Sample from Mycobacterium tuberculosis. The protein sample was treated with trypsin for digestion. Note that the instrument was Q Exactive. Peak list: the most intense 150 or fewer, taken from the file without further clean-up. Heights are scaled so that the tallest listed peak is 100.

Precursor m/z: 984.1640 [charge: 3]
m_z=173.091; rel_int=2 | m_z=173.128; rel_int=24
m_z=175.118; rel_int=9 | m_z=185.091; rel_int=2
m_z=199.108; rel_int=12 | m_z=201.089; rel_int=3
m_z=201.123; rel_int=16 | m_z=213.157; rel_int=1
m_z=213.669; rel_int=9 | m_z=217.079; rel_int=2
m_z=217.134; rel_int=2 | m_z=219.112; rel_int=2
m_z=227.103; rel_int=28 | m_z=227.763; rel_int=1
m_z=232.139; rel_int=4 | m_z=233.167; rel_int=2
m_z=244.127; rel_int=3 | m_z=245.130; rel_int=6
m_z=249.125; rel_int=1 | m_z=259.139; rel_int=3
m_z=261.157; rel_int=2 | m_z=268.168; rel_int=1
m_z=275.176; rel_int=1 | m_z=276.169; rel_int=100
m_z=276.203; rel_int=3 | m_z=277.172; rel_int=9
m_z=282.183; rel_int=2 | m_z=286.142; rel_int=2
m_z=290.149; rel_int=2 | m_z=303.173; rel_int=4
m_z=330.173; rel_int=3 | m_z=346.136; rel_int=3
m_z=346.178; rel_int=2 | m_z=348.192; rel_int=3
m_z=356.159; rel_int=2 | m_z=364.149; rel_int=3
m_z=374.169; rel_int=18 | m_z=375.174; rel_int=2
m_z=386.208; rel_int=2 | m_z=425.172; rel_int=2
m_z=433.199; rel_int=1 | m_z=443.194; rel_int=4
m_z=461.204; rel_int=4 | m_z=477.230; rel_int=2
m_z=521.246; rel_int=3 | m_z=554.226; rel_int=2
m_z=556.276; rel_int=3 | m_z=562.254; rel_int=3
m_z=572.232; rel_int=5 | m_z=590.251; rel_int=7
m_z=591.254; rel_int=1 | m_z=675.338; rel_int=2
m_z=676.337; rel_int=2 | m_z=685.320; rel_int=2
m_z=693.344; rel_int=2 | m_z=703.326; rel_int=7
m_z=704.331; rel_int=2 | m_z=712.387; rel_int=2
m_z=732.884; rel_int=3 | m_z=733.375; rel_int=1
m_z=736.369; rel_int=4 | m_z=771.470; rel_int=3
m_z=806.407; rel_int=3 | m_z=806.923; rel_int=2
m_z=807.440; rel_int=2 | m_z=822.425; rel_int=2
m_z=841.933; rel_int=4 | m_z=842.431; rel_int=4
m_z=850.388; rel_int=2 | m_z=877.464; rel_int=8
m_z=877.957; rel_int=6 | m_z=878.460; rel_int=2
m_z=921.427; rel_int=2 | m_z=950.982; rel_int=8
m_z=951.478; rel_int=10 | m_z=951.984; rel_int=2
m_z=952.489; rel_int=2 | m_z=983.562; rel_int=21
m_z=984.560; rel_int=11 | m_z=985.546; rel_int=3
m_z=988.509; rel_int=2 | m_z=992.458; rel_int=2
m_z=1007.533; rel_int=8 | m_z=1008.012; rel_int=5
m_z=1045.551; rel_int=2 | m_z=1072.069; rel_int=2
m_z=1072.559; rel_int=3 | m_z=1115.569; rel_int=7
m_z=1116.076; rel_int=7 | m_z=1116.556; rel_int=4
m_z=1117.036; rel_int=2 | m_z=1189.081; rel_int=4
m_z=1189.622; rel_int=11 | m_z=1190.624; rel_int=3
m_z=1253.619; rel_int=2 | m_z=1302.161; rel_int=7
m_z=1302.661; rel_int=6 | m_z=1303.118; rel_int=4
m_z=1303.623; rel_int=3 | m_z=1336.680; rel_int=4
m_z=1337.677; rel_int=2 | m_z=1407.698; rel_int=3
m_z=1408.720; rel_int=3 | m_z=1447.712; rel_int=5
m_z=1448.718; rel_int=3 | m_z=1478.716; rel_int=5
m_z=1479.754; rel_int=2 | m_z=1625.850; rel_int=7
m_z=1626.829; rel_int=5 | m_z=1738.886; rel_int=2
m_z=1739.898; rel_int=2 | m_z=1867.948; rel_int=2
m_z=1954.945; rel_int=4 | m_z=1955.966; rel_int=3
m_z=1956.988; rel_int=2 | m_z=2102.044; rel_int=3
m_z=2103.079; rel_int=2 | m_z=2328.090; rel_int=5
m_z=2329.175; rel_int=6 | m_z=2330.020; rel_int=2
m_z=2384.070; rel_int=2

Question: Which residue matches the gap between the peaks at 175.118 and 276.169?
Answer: The gap is 101.051, which matches threonine (T), residue mass 101.048.

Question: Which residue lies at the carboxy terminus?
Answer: Residue: arginine (R).

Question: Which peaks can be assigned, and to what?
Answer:
  173.128 a2
  175.118 y1
  185.091 PS internal
  199.108 PT internal
  201.123 b2
  217.134 FP-CO internal
  219.112 FA internal
  227.103 PE internal
  245.130 FP internal
  249.125 TF internal
  259.139 y2-NH3
  276.169 y2
  277.172 y2 isotope
  290.149 FAA internal
  346.178 PTF internal
  348.192 b3
  364.149 EFS internal
  374.169 y3-NH3
  375.174 y3-NH3 isotope
  461.204 PEFS internal
  556.276 b5-H2O
  562.254 PTFDT internal
  703.326 PEFSEL internal
  704.331 PEFSEL internal isotope
  732.884 y13 2+
  736.369 y6
  806.407 y14 2+
  841.933 y15 2+
  842.431 y15 2+ isotope
  877.464 y16 2+
  950.982 y17 2+
  951.478 y17 2+ isotope
  951.984 y17 2+ 2nd isotope
  952.489 y17 2+ 3rd isotope
  988.509 y8-NH3
  1007.533 y18 2+
  1045.551 y9-NH3
  1072.069 y19 2+
  1115.569 y20 2+
  1116.076 y20 2+ isotope
  1189.081 y21 2+
  1253.619 y22 2+
  1302.161 y23 2+
  1302.661 y23 2+ isotope
  1447.712 y13-NH3
  1448.718 y13-NH3 isotope

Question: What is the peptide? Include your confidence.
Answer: SLFPEFSELFAAFPSFAGLRPTFDTR (prob. 99%)

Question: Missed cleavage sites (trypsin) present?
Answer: No missed cleavages.